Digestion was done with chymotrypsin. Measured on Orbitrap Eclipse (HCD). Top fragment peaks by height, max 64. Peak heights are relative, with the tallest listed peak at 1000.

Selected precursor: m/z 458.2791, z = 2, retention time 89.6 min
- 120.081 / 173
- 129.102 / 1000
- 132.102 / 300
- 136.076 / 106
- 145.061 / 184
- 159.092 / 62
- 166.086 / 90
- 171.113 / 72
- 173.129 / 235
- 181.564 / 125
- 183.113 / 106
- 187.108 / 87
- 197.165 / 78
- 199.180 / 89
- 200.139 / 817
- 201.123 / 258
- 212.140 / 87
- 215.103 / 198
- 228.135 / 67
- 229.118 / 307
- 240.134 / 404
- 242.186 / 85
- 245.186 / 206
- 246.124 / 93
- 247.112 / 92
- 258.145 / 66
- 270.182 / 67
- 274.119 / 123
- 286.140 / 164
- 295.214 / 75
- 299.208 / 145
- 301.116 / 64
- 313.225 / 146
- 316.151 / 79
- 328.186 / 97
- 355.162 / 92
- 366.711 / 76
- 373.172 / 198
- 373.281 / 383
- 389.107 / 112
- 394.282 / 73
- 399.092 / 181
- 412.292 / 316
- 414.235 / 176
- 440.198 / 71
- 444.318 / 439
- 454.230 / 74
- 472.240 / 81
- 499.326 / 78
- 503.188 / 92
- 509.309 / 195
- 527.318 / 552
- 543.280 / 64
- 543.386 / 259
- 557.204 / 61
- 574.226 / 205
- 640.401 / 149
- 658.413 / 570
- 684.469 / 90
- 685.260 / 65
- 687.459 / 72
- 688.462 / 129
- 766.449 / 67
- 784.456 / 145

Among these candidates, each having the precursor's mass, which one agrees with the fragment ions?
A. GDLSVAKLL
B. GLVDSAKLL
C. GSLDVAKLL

C
b and y ions that find a matching peak: 10 for A, 9 for B and 12 for C.

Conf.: 0.99
Peak identities: y1 = 132.102, b2 = 145.061, b3-18 = 240.134, y2 = 245.186, b3 = 258.145, int(DVA) = 286.140, int(VAK) = 299.208, int(AKL) = 313.225, int(SLD) = 316.151, int(LDV) = 328.186, b4-18 = 355.162, b4 = 373.172, y3 = 373.281, int(VAKL) = 412.292, int(DVAK) = 414.235, y4 = 444.318, b5-18 = 454.230, b5 = 472.240, b6 = 543.280, y5 = 543.386, y6-18 = 640.401, y6 = 658.413, b8-18 = 766.449, b8 = 784.456